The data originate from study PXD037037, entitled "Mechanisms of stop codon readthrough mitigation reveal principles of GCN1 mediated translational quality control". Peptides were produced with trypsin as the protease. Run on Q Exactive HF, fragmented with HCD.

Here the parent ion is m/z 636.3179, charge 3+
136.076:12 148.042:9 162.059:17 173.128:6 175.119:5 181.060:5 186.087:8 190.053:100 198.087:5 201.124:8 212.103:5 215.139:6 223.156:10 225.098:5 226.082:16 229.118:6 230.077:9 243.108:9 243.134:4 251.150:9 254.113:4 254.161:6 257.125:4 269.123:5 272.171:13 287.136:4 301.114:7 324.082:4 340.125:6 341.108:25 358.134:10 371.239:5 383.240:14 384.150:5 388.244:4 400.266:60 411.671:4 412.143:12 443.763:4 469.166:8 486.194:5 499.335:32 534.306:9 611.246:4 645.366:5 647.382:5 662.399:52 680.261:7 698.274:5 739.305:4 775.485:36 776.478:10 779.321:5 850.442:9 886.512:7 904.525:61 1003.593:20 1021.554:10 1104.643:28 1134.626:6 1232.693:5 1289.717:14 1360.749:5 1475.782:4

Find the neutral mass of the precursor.
1905.932 Da, obtained as 3 × (m/z − 1.00728).

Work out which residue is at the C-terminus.
Lysine, written K.

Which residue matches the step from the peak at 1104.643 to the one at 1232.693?
The interval measures 128.050 and matches glutamine (Q), residue mass 128.059.

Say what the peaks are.
136.076 is imm Y; 162.059 is a1; 173.128 is int. TV-CO; 186.087 is int. GQ; 190.053 is b1; 201.124 is int. TV; 215.139 is int. EL-CO; 229.118 is int. VE; 230.077 is int. ND; 243.108 is int. QN; 243.134 is int. EL; 254.113 is b2-CH4SO; 254.161 is int. PR; 257.125 is int. AGQ; 269.123 is int. GQT-H2O; 287.136 is int. GQT; 301.114 is int. NDA; 358.134 is int. QND; 383.240 is y3-NH3; 388.244 is y6++; 400.266 is y3; 443.763 is y7-H2O++; 499.335 is y4; 611.246 is b6-CH4SO; 645.366 is y11++; 662.399 is y5; 739.305 is b7-CH4SO; 775.485 is y6; 850.442 is y15-H2O++; 886.512 is y7-H2O; 904.525 is y7; 1003.593 is y8; 1104.643 is y9; 1232.693 is y10; 1289.717 is y11; 1360.749 is y12; 1475.782 is y13

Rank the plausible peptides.
(ac)-M(ox)QNDAGQTVELYVPRK [very high]

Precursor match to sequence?
Expected m/z 636.3158; deviation +3.4 ppm.